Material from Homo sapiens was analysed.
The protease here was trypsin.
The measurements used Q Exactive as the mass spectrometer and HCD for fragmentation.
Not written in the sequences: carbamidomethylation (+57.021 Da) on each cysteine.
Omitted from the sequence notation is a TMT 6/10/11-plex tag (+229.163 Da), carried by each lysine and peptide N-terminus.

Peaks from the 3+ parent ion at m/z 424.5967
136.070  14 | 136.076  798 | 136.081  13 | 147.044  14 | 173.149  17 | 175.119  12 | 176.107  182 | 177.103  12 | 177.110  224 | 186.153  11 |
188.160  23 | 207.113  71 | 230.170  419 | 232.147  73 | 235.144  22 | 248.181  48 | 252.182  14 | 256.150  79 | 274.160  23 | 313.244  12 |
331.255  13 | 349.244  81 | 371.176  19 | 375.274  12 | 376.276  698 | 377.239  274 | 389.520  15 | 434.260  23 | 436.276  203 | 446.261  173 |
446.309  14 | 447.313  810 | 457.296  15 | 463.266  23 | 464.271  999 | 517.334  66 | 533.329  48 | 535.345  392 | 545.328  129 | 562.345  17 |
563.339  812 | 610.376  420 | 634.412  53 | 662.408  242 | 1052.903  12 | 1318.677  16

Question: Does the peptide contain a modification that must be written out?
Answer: No.

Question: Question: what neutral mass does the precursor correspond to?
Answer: 1270.768 Da [(m/z − 1.00728) × 3].

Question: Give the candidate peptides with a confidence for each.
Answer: FSVVYAK
Conf.: confident

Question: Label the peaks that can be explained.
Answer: 136.076 -> immonium Y, 230.170 -> intact tag, 349.244 -> a_1, 376.276 -> y_1, 377.239 -> b_1, 436.276 -> a_2, 446.261 -> b_2-H2O, 447.313 -> y_2, 464.271 -> b_2, 535.345 -> a_3, 545.328 -> b_3-H2O, 563.339 -> b_3, 610.376 -> y_3, 634.412 -> a_4, 662.408 -> b_4

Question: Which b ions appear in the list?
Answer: b1, b2, b3 and b4.